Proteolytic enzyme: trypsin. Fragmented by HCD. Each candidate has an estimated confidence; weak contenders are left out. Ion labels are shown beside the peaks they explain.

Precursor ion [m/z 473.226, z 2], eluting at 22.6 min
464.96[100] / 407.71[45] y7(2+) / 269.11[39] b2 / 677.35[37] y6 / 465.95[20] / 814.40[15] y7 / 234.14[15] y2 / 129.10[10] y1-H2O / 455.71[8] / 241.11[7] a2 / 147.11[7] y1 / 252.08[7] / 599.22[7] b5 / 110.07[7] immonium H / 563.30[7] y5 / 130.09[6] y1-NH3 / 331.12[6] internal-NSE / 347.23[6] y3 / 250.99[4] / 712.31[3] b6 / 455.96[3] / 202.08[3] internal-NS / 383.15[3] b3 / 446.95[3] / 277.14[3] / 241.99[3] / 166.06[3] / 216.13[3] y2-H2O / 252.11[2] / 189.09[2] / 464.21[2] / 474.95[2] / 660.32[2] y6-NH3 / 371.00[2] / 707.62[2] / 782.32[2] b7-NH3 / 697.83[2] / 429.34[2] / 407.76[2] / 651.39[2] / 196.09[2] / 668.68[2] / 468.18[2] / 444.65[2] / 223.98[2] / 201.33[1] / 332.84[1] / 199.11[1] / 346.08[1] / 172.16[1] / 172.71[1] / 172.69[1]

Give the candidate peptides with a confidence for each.
MHNSEISK, 0.99